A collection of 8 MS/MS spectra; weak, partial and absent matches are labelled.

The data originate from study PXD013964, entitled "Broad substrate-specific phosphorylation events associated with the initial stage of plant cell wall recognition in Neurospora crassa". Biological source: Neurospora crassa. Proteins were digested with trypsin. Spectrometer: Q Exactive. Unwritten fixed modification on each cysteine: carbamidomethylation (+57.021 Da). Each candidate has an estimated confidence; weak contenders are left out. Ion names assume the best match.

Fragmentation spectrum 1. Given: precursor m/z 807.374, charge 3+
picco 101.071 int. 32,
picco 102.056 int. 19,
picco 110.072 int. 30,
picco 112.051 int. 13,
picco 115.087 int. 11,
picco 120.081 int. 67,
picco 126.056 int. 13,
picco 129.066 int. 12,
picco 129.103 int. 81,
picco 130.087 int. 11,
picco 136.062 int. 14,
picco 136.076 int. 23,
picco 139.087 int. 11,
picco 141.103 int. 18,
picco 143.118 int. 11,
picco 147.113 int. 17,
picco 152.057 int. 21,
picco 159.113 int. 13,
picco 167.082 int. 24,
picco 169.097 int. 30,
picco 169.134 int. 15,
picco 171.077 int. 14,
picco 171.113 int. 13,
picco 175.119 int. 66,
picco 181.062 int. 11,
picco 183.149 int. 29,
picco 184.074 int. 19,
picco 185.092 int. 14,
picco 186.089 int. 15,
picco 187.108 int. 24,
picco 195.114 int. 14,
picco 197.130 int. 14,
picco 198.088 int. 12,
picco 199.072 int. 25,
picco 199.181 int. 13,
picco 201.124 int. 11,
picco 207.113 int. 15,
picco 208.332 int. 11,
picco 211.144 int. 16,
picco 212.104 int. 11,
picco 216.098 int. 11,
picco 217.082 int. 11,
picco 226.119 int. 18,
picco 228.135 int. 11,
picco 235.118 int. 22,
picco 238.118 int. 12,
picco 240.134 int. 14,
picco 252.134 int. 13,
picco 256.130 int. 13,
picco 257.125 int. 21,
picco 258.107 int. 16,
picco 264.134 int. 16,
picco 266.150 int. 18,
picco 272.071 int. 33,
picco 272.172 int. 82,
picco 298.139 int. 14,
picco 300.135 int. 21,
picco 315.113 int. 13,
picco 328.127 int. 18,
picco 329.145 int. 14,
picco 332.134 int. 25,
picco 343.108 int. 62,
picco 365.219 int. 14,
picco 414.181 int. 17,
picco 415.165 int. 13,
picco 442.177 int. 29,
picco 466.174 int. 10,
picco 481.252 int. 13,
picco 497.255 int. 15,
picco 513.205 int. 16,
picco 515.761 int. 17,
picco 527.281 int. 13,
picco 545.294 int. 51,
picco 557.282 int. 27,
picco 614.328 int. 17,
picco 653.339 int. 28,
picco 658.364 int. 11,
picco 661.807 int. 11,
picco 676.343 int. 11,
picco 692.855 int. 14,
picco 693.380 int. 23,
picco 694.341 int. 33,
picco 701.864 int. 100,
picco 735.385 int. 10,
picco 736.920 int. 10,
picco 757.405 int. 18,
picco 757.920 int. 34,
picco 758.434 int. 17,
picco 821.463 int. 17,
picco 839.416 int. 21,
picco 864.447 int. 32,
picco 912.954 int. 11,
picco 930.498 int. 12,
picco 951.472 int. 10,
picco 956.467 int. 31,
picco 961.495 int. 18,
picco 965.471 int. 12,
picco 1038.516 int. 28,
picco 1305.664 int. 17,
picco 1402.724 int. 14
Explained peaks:
y1+ +R	175.12
y5+	557.28
y6+ +H	694.34
y8+ +AV	864.45
y9+ +S	951.47
y10+ +S	1038.52
y13+ +PAV	1305.66
y13++	653.34
y14+ +P	1402.72
y14++	701.86
b2+ +QS	216.10
y14-H2O++	692.86
b2-H2O+	198.09
b2-NH3+	199.07
a1+	101.07
internal-PPA	266.15
internal-PPAV	365.22
immonium H	110.07
immonium F	120.08
Sequence: QSFS[+79.9663]SVSSQPPAVSSAVHGHSTR (prob. 0.35) / QSFSS[+79.9663]VSSQPPAVSSAVHGHSTR (prob. 0.35) / QSFSSVS[+79.9663]SQPPAVSSAVHGHSTR (prob. 0.15) / QSFSSVSS[+79.9663]QPPAVSSAVHGHSTR (prob. 0.05)
Neutral mass: 2419.100 Da

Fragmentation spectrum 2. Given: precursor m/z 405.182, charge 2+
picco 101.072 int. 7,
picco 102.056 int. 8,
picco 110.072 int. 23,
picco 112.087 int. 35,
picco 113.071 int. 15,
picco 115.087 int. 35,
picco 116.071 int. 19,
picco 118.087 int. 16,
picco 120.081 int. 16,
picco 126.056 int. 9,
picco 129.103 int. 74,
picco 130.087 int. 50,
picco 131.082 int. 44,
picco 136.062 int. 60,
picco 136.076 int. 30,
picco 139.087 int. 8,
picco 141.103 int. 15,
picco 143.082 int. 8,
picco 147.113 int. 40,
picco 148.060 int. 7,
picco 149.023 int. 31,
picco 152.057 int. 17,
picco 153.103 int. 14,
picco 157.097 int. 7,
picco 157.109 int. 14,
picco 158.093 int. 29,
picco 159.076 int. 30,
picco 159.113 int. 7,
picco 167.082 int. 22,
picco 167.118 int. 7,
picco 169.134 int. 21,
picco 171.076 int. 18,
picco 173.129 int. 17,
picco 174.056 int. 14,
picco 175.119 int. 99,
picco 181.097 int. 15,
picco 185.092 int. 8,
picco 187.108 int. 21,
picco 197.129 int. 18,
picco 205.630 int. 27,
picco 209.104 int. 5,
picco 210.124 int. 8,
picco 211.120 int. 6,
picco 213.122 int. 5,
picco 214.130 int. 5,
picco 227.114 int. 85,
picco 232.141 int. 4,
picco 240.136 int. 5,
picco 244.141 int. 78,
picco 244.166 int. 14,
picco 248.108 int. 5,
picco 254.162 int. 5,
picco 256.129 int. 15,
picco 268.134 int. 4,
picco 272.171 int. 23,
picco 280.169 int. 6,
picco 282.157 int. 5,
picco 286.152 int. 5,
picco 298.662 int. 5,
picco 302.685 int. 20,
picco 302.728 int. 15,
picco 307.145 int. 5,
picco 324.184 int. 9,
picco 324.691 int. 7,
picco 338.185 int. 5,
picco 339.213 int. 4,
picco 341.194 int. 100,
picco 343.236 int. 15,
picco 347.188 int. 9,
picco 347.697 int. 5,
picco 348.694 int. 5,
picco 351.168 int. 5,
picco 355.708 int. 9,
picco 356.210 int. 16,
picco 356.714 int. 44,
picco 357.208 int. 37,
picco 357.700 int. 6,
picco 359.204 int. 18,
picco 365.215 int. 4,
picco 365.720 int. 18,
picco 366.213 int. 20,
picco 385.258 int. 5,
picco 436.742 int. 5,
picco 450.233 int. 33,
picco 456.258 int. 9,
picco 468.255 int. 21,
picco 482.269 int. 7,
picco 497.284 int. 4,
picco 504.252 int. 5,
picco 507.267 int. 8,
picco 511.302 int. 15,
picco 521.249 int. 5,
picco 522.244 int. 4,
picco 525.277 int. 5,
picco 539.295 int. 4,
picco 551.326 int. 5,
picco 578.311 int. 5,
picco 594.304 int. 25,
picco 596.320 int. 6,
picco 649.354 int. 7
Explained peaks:
y1+ +R	175.12
y2+ +P	272.17
b2+ +SA	159.08
b3+ +P	256.13
y1-H2O+	157.11
y1-NH3+	158.09
y2-H2O+	254.16
y4-H3PO4+	456.26
a2+	131.08
immonium R-NH3	112.09
Sequence: SAPTT[+79.9663]PR (prob. 0.60) / SAPT[+79.9663]TPR (prob. 0.25)
Neutral mass: 808.349 Da

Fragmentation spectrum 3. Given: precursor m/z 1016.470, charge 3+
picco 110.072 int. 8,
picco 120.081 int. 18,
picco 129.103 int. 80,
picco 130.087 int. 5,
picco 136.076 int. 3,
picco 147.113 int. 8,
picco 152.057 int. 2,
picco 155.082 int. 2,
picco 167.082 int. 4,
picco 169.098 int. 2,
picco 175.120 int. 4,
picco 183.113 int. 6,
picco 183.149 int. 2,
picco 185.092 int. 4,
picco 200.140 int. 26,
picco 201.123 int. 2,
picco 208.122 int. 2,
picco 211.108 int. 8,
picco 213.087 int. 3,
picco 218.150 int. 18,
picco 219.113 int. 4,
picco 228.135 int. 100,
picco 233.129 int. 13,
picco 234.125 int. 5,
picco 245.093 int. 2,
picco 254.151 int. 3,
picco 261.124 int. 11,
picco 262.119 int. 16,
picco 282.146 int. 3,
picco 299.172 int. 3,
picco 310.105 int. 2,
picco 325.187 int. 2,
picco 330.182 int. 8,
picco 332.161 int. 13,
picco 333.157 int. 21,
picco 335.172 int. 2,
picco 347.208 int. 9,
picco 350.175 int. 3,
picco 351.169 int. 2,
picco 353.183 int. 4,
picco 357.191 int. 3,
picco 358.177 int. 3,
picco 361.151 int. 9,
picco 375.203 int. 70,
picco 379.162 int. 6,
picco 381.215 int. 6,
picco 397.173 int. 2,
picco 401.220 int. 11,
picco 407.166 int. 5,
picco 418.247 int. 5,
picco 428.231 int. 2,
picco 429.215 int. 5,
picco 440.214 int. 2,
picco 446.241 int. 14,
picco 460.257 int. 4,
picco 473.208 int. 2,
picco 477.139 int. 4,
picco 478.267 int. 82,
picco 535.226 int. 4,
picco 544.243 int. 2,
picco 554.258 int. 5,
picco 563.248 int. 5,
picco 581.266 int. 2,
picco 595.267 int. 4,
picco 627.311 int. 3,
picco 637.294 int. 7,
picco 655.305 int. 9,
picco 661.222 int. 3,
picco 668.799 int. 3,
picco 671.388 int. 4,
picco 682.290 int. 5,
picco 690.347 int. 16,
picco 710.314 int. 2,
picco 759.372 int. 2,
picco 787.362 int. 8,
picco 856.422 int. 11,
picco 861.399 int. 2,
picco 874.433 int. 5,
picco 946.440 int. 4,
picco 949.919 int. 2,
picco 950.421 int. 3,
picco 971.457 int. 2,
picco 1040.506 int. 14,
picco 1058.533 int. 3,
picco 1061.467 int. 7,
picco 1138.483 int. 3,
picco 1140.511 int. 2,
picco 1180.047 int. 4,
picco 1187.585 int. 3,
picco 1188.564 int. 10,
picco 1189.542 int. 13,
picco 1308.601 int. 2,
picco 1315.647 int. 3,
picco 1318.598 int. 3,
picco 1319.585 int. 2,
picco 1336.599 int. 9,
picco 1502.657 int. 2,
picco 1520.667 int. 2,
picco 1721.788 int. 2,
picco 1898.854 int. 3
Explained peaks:
y1+ +K	147.11
y2+ +A	218.15
y3+ +Y	381.22
y4+ +P	478.27
y6+ +PD	690.35
y8+ +PS	874.43
y10+ +PS[+79.9663]	1138.48
b2+ +IN	228.14
b3+ +F	375.20
b4+ +A	446.24
b6+ +KP	671.39
y1-H2O+	129.10
y1-NH3+	130.09
y2-NH3+	201.12
y4-H2O+	460.26
y7-H2O+	759.37
y8-H2O+	856.42
y10-H3PO4+	1040.51
y11-H3PO4+	1187.59
y17-H3PO4+	1721.79
y17-H3PO4++	861.40
b2-NH3+	211.11
b3-H2O+	357.19
b3-NH3+	358.18
b4-H2O+	428.23
b4-NH3+	429.22
a2+	200.14
a3+	347.21
a4+	418.25
internal-PG	155.08
internal-PS-H2O	167.08
internal-PS	185.09
internal-PD	213.09
internal-FA	219.11
internal-PY-CO	233.13
internal-NF-CO	234.13
internal-PY	261.12
internal-NF	262.12
internal-PPS	282.15
internal-PYA	332.16
internal-NFA	333.16
internal-PPSA	353.18
internal-PSPD	397.17
internal-PGHD	407.17
internal-PPSAS	440.21
internal-PGHDGA	535.23
internal-PDPYA	544.24
internal-PPSASN	554.26
internal-PS[+79.9663]PSPD	661.22
immonium H	110.07
immonium F	120.08
immonium Y	136.08
Sequence: INFAKPPSASNTPGHDGAFPS[+79.9663]PSPDPYAK (prob. 0.90) / INFAKPPSASNTPGHDGAFPSPS[+79.9663]PDPYAK (prob. 0.05)
Neutral mass: 3046.388 Da

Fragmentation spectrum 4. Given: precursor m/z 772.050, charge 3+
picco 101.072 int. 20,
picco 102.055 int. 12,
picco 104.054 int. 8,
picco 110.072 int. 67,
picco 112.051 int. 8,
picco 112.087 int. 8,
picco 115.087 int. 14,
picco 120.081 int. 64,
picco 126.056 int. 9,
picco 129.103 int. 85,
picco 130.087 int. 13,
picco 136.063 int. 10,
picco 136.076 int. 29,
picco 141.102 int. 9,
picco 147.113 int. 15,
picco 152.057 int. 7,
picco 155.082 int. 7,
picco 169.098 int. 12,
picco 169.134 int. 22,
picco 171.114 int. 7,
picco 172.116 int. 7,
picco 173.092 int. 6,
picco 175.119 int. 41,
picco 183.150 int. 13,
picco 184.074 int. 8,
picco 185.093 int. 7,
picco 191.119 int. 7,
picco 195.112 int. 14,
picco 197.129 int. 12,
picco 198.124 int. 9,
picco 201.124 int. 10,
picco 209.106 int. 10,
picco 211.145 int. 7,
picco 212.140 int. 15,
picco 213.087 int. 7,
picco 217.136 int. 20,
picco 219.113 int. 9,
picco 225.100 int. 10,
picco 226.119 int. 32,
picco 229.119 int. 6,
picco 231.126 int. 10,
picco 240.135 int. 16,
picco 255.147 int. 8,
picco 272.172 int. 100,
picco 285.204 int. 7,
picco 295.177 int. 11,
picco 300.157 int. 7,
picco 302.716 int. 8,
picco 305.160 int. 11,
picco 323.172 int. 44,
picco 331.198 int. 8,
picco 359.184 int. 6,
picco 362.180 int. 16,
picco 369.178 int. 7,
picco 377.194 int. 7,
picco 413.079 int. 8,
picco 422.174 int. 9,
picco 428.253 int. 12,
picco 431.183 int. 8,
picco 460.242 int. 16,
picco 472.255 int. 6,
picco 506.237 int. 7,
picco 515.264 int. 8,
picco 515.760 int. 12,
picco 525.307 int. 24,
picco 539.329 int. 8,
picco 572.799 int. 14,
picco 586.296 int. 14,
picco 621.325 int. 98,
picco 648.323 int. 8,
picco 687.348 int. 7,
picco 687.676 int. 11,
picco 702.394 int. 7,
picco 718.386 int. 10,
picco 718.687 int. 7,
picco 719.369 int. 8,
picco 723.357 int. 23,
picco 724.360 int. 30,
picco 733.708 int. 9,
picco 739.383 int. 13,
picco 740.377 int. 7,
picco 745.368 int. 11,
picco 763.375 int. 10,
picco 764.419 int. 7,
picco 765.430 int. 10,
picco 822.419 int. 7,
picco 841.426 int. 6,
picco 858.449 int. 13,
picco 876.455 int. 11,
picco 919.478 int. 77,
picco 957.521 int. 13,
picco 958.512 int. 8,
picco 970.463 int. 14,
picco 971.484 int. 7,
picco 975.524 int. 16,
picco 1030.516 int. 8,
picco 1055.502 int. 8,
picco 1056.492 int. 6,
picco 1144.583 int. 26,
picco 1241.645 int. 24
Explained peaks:
y1+ +R	175.12
y2+ +P	272.17
y4+ +AE	472.26
y5+ +N	586.30
y6+ +H	723.36
y6++	362.18
y7+ +V	822.42
y8+ +P	919.48
y8++	460.24
y10+ +PQ	1144.58
y10++	572.80
y11+ +P	1241.65
y11++	621.33
b7++	431.18
y2-NH3+	255.15
y9-NH3+	1030.52
y9-H2O++	515.26
y9-NH3++	515.76
y13-H2O++	718.39
b2-H2O+	240.14
b3-H2O+	377.19
b7-H3PO4+	763.38
b7-H2O++	422.17
b8-H3PO4+	876.46
b9-H3PO4+	975.52
b9-H2O+	1055.50
b9-NH3+	1056.49
a1+	102.06
p-H3PO4+++	739.38
internal-VP-CO	169.13
internal-PP	195.11
internal-VP	197.13
internal-PQ-CO	198.12
internal-DI-CO	201.12
internal-PQ	226.12
internal-DI	229.12
internal-LAD	300.16
internal-PPQ	323.17
immonium Q	101.07
immonium H	110.07
immonium R-NH3	112.09
Sequence: EKHS[+79.9663]LADIVPPQPVHNAEPR (prob. 0.99)
Neutral mass: 2313.128 Da

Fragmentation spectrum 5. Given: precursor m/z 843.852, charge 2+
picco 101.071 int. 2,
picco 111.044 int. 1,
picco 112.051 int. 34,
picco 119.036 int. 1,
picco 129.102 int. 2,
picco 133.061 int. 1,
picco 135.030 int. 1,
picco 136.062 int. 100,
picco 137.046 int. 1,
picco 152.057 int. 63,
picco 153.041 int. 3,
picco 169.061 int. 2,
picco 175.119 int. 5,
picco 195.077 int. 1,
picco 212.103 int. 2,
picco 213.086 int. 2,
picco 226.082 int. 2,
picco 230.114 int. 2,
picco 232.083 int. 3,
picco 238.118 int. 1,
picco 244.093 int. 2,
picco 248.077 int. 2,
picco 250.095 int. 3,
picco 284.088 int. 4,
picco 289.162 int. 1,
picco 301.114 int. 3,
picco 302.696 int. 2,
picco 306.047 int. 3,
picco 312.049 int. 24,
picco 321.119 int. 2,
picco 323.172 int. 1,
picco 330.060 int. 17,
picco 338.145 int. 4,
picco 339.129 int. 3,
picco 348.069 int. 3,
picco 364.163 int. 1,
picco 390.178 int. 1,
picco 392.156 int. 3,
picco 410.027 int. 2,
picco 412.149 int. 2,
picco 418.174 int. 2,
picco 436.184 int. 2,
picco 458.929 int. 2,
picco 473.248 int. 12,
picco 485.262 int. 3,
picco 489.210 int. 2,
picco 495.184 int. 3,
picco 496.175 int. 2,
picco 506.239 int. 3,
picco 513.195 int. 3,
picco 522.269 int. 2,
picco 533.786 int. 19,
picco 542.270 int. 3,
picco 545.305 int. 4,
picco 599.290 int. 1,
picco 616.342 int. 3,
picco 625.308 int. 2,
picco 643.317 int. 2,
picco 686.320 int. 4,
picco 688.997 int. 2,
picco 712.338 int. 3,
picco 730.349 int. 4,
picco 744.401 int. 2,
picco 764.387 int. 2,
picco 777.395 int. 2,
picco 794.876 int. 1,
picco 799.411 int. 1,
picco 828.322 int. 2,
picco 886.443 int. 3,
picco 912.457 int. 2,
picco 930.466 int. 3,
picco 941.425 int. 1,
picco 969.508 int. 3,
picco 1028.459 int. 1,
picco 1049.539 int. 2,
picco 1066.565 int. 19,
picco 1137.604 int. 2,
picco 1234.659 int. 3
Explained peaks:
y1+ +R	175.12
y2+ +N	289.16
y4+ +PS	473.25
y7+ +STS[+79.9663]	828.32
y8+ +L	941.43
y9+ +S	1028.46
y5-H3PO4+	542.27
y6-H3PO4+	643.32
y7-H3PO4+	730.35
y9-H3PO4+	930.47
b2-H2O+	169.06
b3-H2O+	284.09
b4-H2O+	412.15
b5-H2O+	513.20
p-H3PO4++	794.88
immonium Q	101.07
Sequence: EGDQTQSLSTS[+79.9663]PSNR (prob. 0.85)
Neutral mass: 1685.689 Da

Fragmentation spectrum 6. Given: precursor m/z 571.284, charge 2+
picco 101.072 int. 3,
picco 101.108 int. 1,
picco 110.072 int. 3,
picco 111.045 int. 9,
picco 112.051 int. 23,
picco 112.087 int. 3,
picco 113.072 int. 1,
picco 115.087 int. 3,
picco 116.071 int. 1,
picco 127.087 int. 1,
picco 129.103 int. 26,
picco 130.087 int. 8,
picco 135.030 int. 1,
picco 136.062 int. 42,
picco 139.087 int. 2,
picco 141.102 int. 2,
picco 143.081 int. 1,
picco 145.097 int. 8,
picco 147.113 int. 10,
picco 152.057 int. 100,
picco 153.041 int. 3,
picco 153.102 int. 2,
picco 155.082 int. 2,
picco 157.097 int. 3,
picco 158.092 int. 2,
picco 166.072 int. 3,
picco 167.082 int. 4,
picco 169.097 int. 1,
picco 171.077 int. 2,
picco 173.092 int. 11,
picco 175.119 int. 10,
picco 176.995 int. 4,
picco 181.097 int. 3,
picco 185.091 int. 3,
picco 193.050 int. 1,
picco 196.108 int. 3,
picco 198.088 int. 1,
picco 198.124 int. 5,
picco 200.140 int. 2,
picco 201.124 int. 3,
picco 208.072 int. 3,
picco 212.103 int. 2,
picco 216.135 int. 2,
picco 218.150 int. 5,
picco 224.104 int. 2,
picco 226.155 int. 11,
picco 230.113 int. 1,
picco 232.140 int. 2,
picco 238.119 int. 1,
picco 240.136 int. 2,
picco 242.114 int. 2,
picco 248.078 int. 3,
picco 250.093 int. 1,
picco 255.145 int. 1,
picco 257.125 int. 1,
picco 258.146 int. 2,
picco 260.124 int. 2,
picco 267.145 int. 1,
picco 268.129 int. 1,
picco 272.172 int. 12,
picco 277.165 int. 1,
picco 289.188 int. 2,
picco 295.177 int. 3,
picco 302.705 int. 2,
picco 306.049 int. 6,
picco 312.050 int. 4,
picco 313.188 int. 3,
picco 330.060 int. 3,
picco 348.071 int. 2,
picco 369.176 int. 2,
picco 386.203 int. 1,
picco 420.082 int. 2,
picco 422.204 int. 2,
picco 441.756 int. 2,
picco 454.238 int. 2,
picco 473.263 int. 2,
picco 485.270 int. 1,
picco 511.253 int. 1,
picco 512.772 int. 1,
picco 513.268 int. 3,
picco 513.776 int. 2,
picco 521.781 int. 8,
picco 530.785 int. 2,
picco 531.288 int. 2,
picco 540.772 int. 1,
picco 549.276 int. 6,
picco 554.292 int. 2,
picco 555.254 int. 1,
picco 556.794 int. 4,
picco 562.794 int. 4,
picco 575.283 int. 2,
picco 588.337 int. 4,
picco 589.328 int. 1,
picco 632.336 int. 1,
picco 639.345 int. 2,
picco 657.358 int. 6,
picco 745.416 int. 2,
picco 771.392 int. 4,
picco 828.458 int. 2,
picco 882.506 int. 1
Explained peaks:
y1+ +K	147.11
y4+ +QQQ	531.29
y5+ +T	632.34
y6+ +L	745.42
b2+ +KS	216.14
y1-H2O+	129.10
y1-NH3+	130.09
y2-NH3+	258.15
y3-NH3+	386.20
y7-H3PO4+	828.46
b2-H2O+	198.12
a1+	101.11
immonium Q	101.07
Sequence: KST[+79.9663]LTQQQK (prob. 0.55) / KS[+79.9663]TLTQQQK (prob. 0.35)
Neutral mass: 1140.553 Da

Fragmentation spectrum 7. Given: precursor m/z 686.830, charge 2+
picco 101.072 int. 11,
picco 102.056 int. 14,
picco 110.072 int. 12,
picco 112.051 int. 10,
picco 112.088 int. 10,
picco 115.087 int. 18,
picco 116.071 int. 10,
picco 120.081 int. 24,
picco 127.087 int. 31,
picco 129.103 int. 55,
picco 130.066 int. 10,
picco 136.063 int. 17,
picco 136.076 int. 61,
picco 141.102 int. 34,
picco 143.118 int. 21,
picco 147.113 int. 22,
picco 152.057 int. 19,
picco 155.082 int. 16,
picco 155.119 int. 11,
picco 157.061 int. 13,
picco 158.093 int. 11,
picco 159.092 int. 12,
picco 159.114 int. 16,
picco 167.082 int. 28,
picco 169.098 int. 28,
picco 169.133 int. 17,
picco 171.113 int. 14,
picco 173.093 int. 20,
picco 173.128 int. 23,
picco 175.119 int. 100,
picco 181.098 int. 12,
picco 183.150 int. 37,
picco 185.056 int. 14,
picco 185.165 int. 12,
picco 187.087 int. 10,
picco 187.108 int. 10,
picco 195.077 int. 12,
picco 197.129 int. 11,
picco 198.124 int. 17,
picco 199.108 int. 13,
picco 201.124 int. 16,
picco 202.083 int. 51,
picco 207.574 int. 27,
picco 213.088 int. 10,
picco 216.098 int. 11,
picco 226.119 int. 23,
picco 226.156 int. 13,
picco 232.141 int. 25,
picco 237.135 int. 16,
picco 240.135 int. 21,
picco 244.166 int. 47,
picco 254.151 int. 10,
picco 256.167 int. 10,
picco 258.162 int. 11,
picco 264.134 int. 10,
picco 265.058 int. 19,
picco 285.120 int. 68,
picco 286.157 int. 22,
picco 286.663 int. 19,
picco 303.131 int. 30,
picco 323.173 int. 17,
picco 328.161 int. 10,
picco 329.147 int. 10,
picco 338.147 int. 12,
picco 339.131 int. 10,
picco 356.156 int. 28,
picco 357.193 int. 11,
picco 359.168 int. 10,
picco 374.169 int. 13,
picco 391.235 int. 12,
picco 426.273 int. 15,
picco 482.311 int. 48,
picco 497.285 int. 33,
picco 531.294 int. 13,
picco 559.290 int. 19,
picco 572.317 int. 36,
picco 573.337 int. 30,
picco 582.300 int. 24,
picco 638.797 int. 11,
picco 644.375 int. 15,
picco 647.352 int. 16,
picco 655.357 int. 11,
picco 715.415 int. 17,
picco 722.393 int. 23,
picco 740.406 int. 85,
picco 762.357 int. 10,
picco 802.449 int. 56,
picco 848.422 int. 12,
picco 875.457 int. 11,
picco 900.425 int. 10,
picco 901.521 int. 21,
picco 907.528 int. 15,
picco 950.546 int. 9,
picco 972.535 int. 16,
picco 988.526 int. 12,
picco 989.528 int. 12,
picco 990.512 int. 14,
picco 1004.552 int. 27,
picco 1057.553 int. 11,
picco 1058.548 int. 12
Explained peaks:
y1+ +K	147.11
y2+ +P	244.17
y8+	900.43
b2+ +SN	202.08
b3+ +T	303.13
b4+ +A	374.17
y1-H2O+	129.10
y2-H2O+	226.16
y4-H3PO4+	426.27
y5-H3PO4+	573.34
y6-H3PO4+	644.38
y7-H3PO4+	715.42
y8-H3PO4+	802.45
y9-H3PO4+	901.52
b2-NH3+	185.06
b3-H2O+	285.12
b4-H2O+	356.16
immonium F	120.08
Sequence: SNTAVSAAFS[+79.9663]LPK (prob. 0.99)
Neutral mass: 1371.645 Da

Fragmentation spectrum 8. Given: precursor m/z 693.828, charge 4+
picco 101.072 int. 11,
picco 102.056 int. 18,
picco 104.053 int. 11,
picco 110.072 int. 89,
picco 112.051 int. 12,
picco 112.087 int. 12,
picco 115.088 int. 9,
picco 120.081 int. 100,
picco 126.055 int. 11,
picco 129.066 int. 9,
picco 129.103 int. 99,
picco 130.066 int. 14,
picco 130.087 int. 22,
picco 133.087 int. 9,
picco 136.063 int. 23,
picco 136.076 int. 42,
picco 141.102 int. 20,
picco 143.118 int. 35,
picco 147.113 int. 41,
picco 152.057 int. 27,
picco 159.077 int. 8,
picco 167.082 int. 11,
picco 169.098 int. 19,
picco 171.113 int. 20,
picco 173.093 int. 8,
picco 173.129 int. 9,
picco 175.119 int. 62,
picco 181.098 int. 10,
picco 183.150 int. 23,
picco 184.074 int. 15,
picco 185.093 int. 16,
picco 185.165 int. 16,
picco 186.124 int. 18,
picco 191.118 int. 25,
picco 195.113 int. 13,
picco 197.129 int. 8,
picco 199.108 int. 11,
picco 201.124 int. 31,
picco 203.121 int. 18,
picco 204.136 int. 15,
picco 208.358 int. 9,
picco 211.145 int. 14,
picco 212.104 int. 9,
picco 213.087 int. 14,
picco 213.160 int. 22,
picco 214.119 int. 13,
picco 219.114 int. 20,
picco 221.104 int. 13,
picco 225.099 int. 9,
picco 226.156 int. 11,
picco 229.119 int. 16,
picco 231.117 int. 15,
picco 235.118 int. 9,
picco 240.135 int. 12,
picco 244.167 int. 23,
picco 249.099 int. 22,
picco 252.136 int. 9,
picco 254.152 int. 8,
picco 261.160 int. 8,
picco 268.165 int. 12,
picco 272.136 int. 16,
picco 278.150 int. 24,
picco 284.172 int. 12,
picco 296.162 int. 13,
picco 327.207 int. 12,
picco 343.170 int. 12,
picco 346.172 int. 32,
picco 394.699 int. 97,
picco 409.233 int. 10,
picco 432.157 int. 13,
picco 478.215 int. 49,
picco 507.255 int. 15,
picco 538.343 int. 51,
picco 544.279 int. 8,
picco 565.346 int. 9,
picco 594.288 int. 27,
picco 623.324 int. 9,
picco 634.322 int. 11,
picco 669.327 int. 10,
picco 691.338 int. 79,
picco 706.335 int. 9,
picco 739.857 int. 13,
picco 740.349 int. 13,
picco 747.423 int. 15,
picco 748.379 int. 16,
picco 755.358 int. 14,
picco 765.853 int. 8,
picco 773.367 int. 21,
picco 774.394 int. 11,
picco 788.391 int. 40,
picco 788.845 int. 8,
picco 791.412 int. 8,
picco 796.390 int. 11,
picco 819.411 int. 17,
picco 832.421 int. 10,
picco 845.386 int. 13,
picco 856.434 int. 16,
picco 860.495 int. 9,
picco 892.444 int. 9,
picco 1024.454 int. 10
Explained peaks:
y1+ +R	175.12
y5+	507.26
y6+ +S	594.29
y7+ +P	691.34
y7++	346.17
y8+ +P	788.39
y8++	394.70
b2+ +RD	272.14
b13++	788.85
b14++ +L	845.39
b4-H3PO4+	478.22
b7-H3PO4+	773.37
b13-H3PO4++	739.86
b14-H3PO4++	796.39
p-H3PO4++++	669.33
internal-PPT-H2O	278.15
internal-PPT	296.16
internal-PPPHYN	706.34
immonium H	110.07
immonium R-NH3	112.09
immonium Y	136.08
Sequence: RDHS[+79.9663]PPTPPPHYNLPPTPPSGSTSR (prob. 0.80) / RDHSPPT[+79.9663]PPPHYNLPPTPPSGSTSR (prob. 0.10)
Neutral mass: 2771.283 Da